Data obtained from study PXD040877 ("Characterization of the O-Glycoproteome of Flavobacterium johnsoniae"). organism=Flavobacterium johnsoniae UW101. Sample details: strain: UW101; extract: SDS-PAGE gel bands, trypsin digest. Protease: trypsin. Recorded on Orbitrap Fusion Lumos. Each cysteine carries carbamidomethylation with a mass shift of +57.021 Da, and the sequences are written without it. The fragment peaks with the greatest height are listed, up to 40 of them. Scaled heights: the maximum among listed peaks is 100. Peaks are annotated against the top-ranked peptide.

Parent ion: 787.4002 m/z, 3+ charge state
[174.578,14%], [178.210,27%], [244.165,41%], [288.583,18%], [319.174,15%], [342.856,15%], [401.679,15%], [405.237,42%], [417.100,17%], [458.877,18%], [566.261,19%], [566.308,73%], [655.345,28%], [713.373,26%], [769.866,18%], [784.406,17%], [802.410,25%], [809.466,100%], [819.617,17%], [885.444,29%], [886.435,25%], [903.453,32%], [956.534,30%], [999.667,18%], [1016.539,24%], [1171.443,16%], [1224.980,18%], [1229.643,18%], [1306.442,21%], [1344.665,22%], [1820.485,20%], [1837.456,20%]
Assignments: 244.165 -> y2 +PK; 809.466 -> y7; 405.237 -> y7^2+; 956.534 -> y8 +F; 1229.643 -> y11 +DSA; 1344.665 -> y12 +D; 655.345 -> b6; 802.410 -> b7 +F; 903.453 -> b8 +T; 1016.539 -> b9 +I; 784.406 -> b7-H2O; 885.444 -> b8-H2O; 886.435 -> b8-NH3; 566.308 -> internal-PAHFL
Proposed sequence: [Delta:H(2)C(2)]-KGENSLFTIDDSAFPAHFLPK (prob. 35%)